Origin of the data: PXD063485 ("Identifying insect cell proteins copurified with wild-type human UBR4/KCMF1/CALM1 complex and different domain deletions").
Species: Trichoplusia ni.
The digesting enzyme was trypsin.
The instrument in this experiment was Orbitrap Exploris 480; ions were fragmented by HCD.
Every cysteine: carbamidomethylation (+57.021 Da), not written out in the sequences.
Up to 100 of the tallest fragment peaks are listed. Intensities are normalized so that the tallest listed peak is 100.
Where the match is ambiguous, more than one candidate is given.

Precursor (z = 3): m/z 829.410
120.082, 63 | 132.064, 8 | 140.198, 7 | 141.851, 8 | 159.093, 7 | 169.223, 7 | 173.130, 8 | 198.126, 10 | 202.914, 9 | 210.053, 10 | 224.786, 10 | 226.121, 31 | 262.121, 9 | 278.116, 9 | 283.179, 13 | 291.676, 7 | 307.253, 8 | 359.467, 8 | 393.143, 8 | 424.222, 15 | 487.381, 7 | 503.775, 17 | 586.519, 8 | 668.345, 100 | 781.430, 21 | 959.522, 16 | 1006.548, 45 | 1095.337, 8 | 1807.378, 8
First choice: AGTVWVNDYNVFNPQIPFGGYK [low, 60%]
Peak assignments: 120.08 is imm(F) | 159.09 is imm(W) | 198.13 is internal-PQ-CO | 226.12 is internal-PQ | 262.12 is internal-FN | 278.12 is internal-YN | 393.14 is internal-NDY | 424.22 is y_4 | 503.78 is y_9^2+ | 668.35 is y_6 | 781.43 is y_7 | 1006.55 is y_9